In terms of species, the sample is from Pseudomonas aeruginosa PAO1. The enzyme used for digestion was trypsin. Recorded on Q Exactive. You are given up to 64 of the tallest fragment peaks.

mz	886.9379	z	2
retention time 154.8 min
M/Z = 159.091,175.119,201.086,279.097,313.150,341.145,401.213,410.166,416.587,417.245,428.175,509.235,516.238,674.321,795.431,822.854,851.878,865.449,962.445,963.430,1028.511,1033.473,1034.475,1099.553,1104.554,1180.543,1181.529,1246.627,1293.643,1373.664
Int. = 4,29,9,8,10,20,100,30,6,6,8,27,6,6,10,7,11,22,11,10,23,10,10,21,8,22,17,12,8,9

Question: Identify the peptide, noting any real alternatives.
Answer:
* (pyro)-QTGASVFAYHVLDPER: 0.90

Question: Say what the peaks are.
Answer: 175.119 is y1+, 313.150 is a4+, 341.145 is b4+, 401.213 is y3+, 410.166 is b5-H2O+, 428.175 is b5+, 509.235 is b6-H2O+, 516.238 is y4+, 674.321 is b7+, 865.449 is y7+, 1028.511 is y8+, 1099.553 is y9+, 1246.627 is y10+

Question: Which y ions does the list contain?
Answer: y1, y3, y4, y7, y8, y9 and y10.

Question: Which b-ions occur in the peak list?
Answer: b4, b5 and b7.